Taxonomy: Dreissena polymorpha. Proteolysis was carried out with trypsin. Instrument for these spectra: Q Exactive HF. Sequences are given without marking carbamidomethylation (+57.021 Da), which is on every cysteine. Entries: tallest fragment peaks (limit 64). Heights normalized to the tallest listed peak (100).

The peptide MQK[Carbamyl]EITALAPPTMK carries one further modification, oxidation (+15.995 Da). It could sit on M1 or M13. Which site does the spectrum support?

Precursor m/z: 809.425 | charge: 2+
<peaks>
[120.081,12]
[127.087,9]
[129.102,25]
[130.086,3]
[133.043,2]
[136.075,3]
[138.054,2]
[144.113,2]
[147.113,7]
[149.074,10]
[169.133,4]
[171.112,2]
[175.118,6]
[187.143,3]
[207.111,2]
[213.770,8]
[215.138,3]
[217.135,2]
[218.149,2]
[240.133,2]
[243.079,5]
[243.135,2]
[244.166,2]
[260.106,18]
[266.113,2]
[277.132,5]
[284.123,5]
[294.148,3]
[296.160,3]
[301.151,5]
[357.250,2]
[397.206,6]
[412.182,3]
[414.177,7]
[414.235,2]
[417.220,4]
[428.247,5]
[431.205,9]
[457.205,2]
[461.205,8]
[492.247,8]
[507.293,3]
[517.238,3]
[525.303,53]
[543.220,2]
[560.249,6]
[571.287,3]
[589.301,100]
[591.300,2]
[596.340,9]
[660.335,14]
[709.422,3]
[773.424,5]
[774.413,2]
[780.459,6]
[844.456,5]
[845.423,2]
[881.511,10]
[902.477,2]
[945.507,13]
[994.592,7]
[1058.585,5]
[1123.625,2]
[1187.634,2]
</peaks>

The assignment to M13 agrees with b2 at 260.106, y5 at 589.301 and y6 at 660.335, while the assignment to M1 does not. The modification is placed on M13, which gives MQK[Carbamyl]EITALAPPTM[Oxidation]K.

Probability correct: 90%
Assigned peaks:
mz,ion
147.113,y1
294.148,y2
492.247,y4
589.301,y5
660.335,y6
773.424,y7
844.456,y8
945.507,y9
1058.585,y10
1187.634,y11
260.106,b2
431.205,b3
560.249,b4
845.423,b7
129.102,y1-H2O
130.086,y1-NH3
428.247,y4-CH4SO
525.303,y5-CH4SO
571.287,y5-H2O
596.340,y6-CH4SO
709.422,y7-CH4SO
780.459,y8-CH4SO
881.511,y9-CH4SO
994.592,y10-CH4SO
243.079,b2-NH3
414.177,b3-NH3
543.220,b4-NH3
187.143,internal-IT-CO
215.138,internal-IT
243.135,internal-EI
296.160,internal-PPT
301.151,internal-K[Carbamyl]E
414.235,internal-K[Carbamyl]EI